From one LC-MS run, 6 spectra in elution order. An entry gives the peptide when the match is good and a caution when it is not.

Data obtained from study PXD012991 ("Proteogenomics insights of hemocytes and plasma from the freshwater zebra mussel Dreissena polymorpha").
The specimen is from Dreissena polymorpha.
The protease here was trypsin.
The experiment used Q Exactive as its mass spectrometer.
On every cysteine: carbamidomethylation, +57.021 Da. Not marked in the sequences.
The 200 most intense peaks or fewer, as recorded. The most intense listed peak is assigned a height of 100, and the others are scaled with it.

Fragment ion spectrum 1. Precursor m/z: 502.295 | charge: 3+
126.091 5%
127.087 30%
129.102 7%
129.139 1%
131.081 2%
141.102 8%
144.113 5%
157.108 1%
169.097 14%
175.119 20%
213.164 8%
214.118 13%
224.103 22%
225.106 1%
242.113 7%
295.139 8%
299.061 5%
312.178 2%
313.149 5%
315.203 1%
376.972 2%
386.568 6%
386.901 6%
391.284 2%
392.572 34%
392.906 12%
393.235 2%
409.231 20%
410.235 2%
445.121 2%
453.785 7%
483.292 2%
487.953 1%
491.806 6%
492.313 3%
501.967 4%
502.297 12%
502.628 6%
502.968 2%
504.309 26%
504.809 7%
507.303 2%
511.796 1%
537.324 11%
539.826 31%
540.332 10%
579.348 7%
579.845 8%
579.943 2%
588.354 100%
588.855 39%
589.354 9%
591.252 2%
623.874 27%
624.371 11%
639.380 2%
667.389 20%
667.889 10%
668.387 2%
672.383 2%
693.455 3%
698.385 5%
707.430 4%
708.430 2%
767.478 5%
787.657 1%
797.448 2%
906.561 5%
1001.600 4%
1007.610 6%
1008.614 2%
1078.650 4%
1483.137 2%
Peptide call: unassigned
Measured neutral mass: 1503.863 Da

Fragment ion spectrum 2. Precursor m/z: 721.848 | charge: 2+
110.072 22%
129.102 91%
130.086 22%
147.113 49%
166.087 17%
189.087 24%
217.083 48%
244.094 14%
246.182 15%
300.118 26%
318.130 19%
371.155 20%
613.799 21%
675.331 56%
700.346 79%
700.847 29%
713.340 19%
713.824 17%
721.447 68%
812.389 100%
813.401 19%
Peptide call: no confident match
Measured neutral mass: 1441.681 Da

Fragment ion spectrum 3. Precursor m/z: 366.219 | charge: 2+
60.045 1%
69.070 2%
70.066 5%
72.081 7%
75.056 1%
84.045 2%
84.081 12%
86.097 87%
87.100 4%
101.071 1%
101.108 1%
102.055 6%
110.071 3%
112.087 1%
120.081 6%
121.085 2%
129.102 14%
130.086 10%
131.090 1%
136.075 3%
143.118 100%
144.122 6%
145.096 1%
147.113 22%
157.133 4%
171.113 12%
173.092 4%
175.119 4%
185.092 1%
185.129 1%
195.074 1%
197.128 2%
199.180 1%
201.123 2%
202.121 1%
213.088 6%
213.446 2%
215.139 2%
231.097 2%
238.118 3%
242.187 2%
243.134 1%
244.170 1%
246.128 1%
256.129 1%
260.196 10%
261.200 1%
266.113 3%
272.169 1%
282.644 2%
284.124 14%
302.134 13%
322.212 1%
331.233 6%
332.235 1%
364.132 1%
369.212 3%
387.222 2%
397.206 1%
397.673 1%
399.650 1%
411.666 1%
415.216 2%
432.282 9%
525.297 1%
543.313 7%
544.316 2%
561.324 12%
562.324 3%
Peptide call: VAETALK
Confidence: highly likely
Monoisotopic mass: 730.4225 Da | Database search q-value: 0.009 | Measured neutral mass: 730.423 Da
Fragment annotation: 72.08 V immonium | 84.05 E-18 immonium | 84.08 K-17 immonium | 86.10 L/I immonium | 87.10 L/I immonium iso1 | 101.11 K immonium | 102.06 E immonium | 129.10 y1-18 | 130.09 y1-17 | 131.09 y1-17 iso1 | 143.12 a2 | 144.12 a2 iso1 | 145.10 internal-TA-28 | 147.11 y1 | 157.13 internal-AL-28 | 171.11 b2 | 173.09 internal-TA | 185.13 internal-AL | 213.09 internal-ET-18 | 231.10 internal-ET | 242.19 y2-18 | 260.20 y2 | 261.20 y2 iso1 | 284.12 internal-AET-18 | 302.13 internal-AET | 331.23 y3 | 332.24 y3 iso1 | 415.22 internal-ETAL | 432.28 y4 | 543.31 y5-18 | 544.32 y5-18 iso1 | 561.32 y5 | 562.32 y5 iso1

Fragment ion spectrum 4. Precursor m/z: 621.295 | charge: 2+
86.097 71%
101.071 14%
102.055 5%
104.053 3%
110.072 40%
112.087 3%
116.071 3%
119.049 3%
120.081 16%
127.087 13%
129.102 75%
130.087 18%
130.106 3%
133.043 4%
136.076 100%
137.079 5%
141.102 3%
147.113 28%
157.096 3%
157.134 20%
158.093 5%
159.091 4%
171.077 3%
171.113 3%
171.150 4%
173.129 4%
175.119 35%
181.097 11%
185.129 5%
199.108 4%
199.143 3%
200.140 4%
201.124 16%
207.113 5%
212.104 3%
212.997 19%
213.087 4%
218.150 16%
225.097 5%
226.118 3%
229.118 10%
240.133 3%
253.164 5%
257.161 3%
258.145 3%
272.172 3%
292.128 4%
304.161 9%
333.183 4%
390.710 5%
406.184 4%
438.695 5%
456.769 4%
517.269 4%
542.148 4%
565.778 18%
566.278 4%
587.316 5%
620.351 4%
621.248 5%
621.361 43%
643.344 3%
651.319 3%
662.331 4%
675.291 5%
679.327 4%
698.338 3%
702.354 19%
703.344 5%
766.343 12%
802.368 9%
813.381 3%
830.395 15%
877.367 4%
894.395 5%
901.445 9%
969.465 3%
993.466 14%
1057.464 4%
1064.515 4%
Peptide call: LAYQDM[Oxidation]SIER
Confidence: more likely than not
Measured neutral mass: 1240.575 Da
Fragment annotation: 86.10 L/I immonium | 101.07 Q immonium | 102.06 E immonium | 104.05 M immonium | 112.09 R-17 immonium | 136.08 Y immonium | 137.08 Y immonium iso1 | 157.13 a2 | 158.09 y1-17 | 175.12 y1 | 185.13 b2 | 304.16 y2 | 438.70 y7-18^2 | 587.32 y5-64 | 651.32 y5 | 766.34 y6 | 830.40 y7-64 | 877.37 y7-17 | 894.40 y7 | 993.47 y8-64 | 1057.46 y8

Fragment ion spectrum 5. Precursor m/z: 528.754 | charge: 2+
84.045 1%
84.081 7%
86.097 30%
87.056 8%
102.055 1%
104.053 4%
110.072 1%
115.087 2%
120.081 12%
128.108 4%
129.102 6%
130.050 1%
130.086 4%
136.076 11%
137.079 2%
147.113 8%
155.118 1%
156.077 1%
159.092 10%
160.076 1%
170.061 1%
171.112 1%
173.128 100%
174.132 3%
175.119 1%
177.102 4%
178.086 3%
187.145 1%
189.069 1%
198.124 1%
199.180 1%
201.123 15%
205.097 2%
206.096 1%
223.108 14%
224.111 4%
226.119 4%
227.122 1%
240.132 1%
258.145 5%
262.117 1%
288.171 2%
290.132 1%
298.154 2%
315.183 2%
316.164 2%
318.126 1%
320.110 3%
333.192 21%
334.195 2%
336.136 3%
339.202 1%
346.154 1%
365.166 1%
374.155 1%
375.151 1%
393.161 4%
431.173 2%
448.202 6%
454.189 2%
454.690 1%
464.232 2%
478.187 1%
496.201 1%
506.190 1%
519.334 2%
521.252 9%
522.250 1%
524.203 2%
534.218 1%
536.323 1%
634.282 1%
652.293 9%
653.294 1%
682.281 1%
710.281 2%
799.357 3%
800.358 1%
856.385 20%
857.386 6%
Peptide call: TVGFMGMWK
Confidence: more likely than not
Other possibilities: SLGFMGMWK, less likely
More than one peptide fits the precursor and some of the fragments.
Measured neutral mass: 1055.493 Da
Fragment annotation (top candidate): 84.08 K-17 immonium | 104.05 M immonium | 120.08 F immonium | 129.10 y1-18 | 130.09 y1-17 | 147.11 y1 | 159.09 W immonium | 173.13 a2 | 174.13 a2 iso1 | 177.10 internal-GF-28 | 189.07 internal-MG | 201.12 b2 | 205.10 internal-GF | 240.13 b3-18 | 258.15 b3 | 290.13 internal-MW-28 | 315.18 y2-18 | 316.16 y2-17 | 318.13 internal-MW | 320.11 internal-MGM | 333.19 y2 | 334.20 y2 iso1 | 336.14 internal-GFM | 375.15 internal-GMW | 393.16 internal-GFMG | 464.23 y3 | 506.19 internal-MGMW | 521.25 y4 | 652.29 y5 | 653.29 y5 iso1 | 799.36 y6 | 800.36 y6 iso1 | 856.39 y7 | 857.39 y7 iso1

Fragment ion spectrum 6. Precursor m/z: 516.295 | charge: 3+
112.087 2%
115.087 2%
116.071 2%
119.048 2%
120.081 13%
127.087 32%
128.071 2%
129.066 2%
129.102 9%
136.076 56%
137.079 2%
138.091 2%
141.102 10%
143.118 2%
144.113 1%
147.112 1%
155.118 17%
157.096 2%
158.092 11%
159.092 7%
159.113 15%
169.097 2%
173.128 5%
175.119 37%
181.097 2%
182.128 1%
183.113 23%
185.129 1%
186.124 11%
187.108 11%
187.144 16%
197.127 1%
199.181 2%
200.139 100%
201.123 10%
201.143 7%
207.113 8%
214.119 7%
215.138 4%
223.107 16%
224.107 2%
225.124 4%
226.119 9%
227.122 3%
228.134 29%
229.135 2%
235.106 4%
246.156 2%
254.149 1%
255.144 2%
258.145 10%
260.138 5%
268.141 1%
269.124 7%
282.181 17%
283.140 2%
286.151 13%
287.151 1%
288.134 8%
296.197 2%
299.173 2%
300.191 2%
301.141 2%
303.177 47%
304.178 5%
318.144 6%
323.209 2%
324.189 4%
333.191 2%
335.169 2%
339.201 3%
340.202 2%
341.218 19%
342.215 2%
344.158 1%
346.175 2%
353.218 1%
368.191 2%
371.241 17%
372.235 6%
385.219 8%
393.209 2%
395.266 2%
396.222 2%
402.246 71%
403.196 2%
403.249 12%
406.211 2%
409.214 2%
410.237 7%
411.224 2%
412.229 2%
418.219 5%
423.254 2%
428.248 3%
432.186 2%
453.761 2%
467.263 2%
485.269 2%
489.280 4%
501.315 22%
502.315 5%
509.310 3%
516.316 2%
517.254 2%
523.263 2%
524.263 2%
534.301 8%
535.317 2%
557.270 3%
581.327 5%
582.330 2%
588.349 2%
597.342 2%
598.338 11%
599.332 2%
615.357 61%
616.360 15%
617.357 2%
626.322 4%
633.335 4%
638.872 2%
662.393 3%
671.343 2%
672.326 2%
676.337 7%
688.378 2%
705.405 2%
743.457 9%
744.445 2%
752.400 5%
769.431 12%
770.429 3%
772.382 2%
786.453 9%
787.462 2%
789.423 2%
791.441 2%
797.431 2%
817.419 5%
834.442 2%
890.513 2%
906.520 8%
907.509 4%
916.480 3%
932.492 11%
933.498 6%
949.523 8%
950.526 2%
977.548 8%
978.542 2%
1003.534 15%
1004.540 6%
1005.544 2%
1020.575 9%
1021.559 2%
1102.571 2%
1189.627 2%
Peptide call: no peptide assigned
Measured neutral mass: 1545.863 Da